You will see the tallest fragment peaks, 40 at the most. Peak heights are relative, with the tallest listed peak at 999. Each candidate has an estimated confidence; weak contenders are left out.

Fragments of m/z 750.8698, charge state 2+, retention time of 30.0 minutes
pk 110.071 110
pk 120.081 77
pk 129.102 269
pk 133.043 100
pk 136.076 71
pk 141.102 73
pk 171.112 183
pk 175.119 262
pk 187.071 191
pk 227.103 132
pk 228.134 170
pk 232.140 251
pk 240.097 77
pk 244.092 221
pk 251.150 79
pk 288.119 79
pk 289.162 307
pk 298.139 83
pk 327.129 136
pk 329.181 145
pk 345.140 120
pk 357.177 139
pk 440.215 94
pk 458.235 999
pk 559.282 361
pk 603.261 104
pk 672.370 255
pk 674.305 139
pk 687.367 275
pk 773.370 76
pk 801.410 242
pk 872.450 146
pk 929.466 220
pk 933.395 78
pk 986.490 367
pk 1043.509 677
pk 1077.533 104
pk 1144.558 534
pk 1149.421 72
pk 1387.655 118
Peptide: IGGETGGGAELTPEGR
Chance of being right: 0.99
Mods: none
Error: +2.3 ppm
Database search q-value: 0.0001
Measured neutral mass: 1499.725 Da
Order not shown by the fragments: T5-G6, P13-E14
Peak identities:
b2 171.112
y1 175.119
int. GE 187.071
int. PE 227.103
b3 228.134
y2 232.140
int. GGE 244.092
int. GET 288.119
a4 329.181
int. GGET 345.140
b4 357.177
b5-H2O 440.215
y4 458.235
y5 559.282
y6 672.370
y7 801.410
y8 872.450
y9 929.466
y10 986.490
b12 1043.509
y12 1144.558
y15 1387.655

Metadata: The sample comes from Moorella thermoacetica ATCC 39073. Sample conditions: strain: ATCC 39073; material: spores; treatment: sporulation at 55 °C; medium: meat liver agar; extract: total spore protein extract. Proteins were digested with trypsin. Recorded with HCD fragmentation (instrument: Exactive Plus).